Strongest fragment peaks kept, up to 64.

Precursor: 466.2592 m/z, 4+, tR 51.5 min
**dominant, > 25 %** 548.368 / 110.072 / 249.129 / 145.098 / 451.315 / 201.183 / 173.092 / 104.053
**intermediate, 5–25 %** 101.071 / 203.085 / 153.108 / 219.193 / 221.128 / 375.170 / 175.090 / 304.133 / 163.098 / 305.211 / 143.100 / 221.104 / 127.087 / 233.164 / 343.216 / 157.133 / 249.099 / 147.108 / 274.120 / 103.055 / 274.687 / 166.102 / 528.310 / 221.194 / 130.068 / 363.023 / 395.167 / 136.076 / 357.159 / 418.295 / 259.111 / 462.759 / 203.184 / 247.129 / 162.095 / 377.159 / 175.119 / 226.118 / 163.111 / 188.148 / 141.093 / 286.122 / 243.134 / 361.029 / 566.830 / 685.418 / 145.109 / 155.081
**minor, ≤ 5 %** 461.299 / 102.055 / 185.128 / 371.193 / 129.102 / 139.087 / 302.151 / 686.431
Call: TAMAIATFLEQHPK[iTRAQ8plex]
How sure: almost certain, 99%
PTMs: an iTRAQ 8-plex tag on K14
Elemental formula: C77[13C]7H136N21[15N]O23S
Calculated monoisotopic mass: 1861.0075 Da
Error: +0.1 ppm
Bonds covered: 7 of 13
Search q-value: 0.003
Measured neutral mass: 1861.008 Da
Order taken from the database: T1-A2, I5-F8, L9-Q11
Peak labels: 548.368 is y2; 110.072 is imm H; 145.098 is a2; 451.315 is y1; 173.092 is b2; 104.053 is imm M; 101.071 is imm Q; 203.085 is int AM; 375.170 is b4; 175.090 is int AM-CO; 304.133 is b3; 305.211 is cleaved tag; 343.216 is y3^2; 157.133 is int AI-CO; 274.120 is int AMA; 274.687 is y2^2; 528.310 is y6^2; 395.167 is int EQH; 357.159 is b4-H2O; 462.759 is y5-H2O^2; 286.122 is b3-H2O; 243.134 is int LE; 685.418 is y3; 155.081 is b2-H2O; 102.055 is imm E; 185.128 is int AI; 371.193 is int LEQ

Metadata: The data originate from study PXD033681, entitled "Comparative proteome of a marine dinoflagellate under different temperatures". Organism(s): Prorocentrum donghaiense. The study asks how temperature changes the proteome of the marine dinoflagellate Prorocentrum donghaiense. Cultures were acclimated semi-continuously at 19, 22, 25 and 28 °C, and two biological replicates per temperature were combined in one iTRAQ 8-plex set that was fractionated before LC-MS/MS. Sample conditions: material: cells; medium: K medium in filtered seawater (30 psu); itraq mix: 19, 22, 25 and 28 °C, two biological replicates each. Enzyme: trypsin. Acquisition details: instrument Q Exactive, fragmentation HCD.